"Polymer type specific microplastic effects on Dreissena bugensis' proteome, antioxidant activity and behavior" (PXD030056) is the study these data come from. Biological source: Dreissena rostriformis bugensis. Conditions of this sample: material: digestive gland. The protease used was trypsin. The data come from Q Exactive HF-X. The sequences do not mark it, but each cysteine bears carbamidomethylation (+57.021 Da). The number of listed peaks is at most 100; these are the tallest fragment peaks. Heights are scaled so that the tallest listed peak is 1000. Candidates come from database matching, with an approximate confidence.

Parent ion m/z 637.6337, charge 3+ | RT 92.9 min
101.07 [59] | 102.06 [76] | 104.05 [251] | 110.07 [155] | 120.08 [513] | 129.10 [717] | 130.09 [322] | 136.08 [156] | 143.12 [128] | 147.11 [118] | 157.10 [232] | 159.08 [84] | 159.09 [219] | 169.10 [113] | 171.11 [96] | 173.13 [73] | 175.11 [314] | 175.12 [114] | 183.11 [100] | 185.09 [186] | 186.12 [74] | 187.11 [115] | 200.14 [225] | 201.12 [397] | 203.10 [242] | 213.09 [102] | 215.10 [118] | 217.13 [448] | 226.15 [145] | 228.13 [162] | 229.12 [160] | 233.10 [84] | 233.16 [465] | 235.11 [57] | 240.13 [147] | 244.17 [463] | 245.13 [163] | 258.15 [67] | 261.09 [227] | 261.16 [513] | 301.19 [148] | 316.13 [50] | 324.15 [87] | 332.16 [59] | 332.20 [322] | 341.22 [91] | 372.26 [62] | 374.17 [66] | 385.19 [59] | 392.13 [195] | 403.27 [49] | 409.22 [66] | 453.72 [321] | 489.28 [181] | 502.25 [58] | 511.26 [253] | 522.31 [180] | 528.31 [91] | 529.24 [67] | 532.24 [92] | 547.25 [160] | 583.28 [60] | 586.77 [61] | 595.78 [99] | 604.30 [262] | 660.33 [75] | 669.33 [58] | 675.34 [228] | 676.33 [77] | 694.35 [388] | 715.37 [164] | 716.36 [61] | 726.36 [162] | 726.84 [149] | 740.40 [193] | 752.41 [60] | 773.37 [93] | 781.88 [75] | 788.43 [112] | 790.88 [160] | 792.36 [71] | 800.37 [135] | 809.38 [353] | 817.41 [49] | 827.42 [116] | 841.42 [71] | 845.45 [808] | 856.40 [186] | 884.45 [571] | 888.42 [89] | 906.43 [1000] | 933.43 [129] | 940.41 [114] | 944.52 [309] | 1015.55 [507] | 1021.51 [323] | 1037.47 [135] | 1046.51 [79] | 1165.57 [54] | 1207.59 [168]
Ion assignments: 102.06: imm. E, 104.05: imm. M, 120.08: imm. F, 136.08: imm. Y, 175.12: y(1), 187.11: a(2), 215.10: b(2), 332.16: PFS internal, 409.22: y(3), 453.72: y(8) 2+, 522.31: y(4), 532.24: PFSAE internal, 583.28: y(10) 2+, 660.33: PFSAEK internal, 694.35: y(6), 726.84: y(13) 2+, 792.36: y(7)-NH3, 800.37: y(14) 2+, 809.38: y(7), 888.42: y(8)-H2O, 906.43: y(8), 1037.47: y(9), 1165.57: y(10)
Possible identities:
1. VDPFSAEKMPN[Deamidated]GDIYAR, very strong
Modified residues: deamidation on N11 | Calculated mass: 1909.8880 Da | Precursor mass error: -4.6 ppm | Bond coverage: 11 of 16 | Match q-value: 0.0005 | Measured neutral mass: 1909.879 Da